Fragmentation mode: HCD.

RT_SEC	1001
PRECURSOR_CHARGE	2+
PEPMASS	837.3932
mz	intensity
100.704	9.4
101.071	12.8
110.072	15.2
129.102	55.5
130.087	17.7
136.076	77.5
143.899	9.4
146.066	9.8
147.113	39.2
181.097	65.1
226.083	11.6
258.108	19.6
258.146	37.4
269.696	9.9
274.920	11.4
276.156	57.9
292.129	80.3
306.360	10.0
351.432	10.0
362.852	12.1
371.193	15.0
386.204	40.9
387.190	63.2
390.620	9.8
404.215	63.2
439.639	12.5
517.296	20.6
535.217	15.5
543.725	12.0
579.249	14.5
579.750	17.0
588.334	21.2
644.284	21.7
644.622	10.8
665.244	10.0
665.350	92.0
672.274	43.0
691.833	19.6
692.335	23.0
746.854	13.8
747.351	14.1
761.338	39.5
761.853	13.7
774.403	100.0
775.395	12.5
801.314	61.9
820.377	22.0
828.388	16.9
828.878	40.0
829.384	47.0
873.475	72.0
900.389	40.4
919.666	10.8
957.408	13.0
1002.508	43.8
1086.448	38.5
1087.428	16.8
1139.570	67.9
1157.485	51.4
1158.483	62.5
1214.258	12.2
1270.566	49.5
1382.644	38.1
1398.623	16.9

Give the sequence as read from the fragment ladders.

The precursor at m/z 837.3932, charge 2+, has a neutral mass of 1672.772 Da.

y series, C-terminal end first, starting from the mass of water plus a proton (19.018):
y1 147.113: +128.095 = K
y2 276.156: +129.043 = E
y3 404.215: +128.059 = Q
y4 517.296: +113.081 = L/I
y5 588.334: +71.038 = A
y ion 774.403: +186.069 = a mass that would fit W, or A + D, or E + G
y ion 873.475: +99.072 = V
y ion 1002.508: +129.033 = E
y ion 1139.570: +137.062 = H
y ion 1382.644: +243.074 = a mass that would fit D + Q, or E + N
Whole peptide (MH+) minus the last y ion: 291.14 = a mass that would fit Q + Y

Beginning at a proton (1.007), read the b ions from the N-terminus:
b2 292.129: +291.122 = a mass that would fit Q + Y
b4 535.217: +243.088 = a mass that would fit D + Q, or E + N, or G + W
b5 672.274: +137.057 = H
b6 801.314: +129.040 = E
b7 900.389: +99.075 = V
b8 957.408: +57.019 = G
b9 1086.448: +129.040 = E
b10 1157.485: +71.037 = A
b11 1270.566: +113.081 = L/I
b12 1398.623: +128.057 = Q
The whole peptide (MH+ - H2O) lies 257.15 above the last b ion, matching a mass that would fit E + K, or R + T

Sequence with mass gaps: [gap 291.122][gap 243.088]HEVGEALQEK. Any L could be I.

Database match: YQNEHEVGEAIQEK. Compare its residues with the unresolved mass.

YQ accounts for the 291.122 gap (calc. 291.122).
NE accounts for the 243.088 gap (calc. 243.086).
Calculated mass 1672.769 Da; observed 1672.772 Da.

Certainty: near certain
Labelled peaks: 101.071 [Q immonium]; 110.072 [H immonium]; 129.102 [y1-H2O]; 130.087 [y1-NH3]; 136.076 [Y immonium]; 147.113 [y1]; 258.108 [int(QE)]; 258.146 [y2-H2O]; 276.156 [y2]; 292.129 [b2]; 371.193 [int(IQE)]; 386.204 [y3-H2O]; 387.190 [y3-NH3]; 404.215 [y3]; 517.296 [y4]; 535.217 [b4]; 543.725 [b9++]; 579.249 [b10++]; 579.750 [b10++ isotope]; 588.334 [y5]; 644.284 [a5]; 672.274 [b5]; 691.833 [y12++]; 692.335 [y12++ isotope]; 746.854 [y13-H2O++]; 747.351 [y13-NH3++]; 774.403 [y7]; 801.314 [b6]; 828.388 [precursor-H2O++]; 828.878 [precursor-NH3++]; 829.384 [precursor-NH3++ isotope]; 873.475 [y8]; 900.389 [b7]; 957.408 [b8]; 1002.508 [y9]; 1086.448 [b9]; 1139.570 [y10]; 1157.485 [b10]; 1158.483 [b10 isotope]; 1270.566 [b11]; 1382.644 [y12]; 1398.623 [b12]